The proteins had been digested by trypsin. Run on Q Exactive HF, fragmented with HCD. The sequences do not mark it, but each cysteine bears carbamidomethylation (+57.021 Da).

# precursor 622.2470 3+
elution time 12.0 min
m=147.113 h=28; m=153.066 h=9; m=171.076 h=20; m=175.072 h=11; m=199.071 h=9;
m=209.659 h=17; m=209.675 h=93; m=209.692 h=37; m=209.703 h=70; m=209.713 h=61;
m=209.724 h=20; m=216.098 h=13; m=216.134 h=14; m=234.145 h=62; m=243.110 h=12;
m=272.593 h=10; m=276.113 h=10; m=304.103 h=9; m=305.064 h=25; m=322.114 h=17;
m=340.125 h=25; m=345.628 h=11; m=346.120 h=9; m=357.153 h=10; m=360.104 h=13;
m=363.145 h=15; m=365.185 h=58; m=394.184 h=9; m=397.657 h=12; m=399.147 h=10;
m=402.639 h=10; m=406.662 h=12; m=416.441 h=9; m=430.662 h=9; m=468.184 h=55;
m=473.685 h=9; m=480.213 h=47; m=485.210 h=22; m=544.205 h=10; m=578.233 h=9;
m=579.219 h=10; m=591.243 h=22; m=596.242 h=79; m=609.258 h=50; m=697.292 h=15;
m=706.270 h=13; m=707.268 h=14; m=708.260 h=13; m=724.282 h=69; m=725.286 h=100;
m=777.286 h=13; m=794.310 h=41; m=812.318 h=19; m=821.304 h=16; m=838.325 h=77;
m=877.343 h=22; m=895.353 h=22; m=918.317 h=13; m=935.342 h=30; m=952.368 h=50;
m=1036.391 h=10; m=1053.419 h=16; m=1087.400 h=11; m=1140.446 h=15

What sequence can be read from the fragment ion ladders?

Precursor record: m/z 622.2470 | charge 3+ | neutral mass 1863.719 Da.

y series, read from the C-terminus, starting from water plus a proton (19.018):
y1 147.113: +128.095 = K
y2 234.145: +87.032 = S
y3 365.185: +131.040 = M
y4 480.213: +115.028 = D
y5 609.258: +129.045 = E
y6 724.282: +115.024 = D
y7 838.325: +114.043 = N
y8 952.368: +114.043 = N
y9 1053.419: +101.051 = T
y10 1140.446: +87.027 = S
The gap from the last y ion to the whole peptide (MH+) is 724.28, which corresponds to residues left unassigned

b ladder as read from the N-terminus, with a proton (1.007) as the base:
b? 340.125: +339.118 = residues left unassigned
b? 468.184: +128.059 = Q
b? 596.242: +128.058 = Q
b? 725.286: +129.044 = E
b? 812.318: +87.032 = S

So far the sequence reads (339.118 Da)QQESTNNDEDMSK, with masses in place of the unread parts.

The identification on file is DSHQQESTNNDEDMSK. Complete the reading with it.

339.118: DSH, 339.118 by calculation
Its calculated mass is 1863.718 Da, and the precursor gives 1863.719.

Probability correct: 0.99
Ion assignments: 147.113 -> y1, 175.072 -> a2, 216.098 -> internal TN, 216.134 -> y2-H2O, 234.145 -> y2, 322.114 -> b3-H2O, 340.125 -> b3, 360.104 -> internal DED, 363.145 -> b6²⁺, 365.185 -> y3, 394.184 -> internal HQQ, 397.657 -> b7-H2O²⁺, 406.662 -> b7²⁺, 468.184 -> b4, 480.213 -> y4, 578.233 -> b5-H2O, 579.219 -> b5-NH3, 591.243 -> y5-H2O, 596.242 -> b5, 609.258 -> y5, 697.292 -> a6, 706.270 -> y6-H2O, 707.268 -> b6-H2O, 708.260 -> b6-NH3, 724.282 -> y6, 725.286 -> b6, 794.310 -> b7-H2O, 812.318 -> b7, 821.304 -> y7-NH3, 838.325 -> y7, 895.353 -> b8-H2O, 935.342 -> y8-NH3, 952.368 -> y8, 1036.391 -> y9-NH3, 1053.419 -> y9, 1140.446 -> y10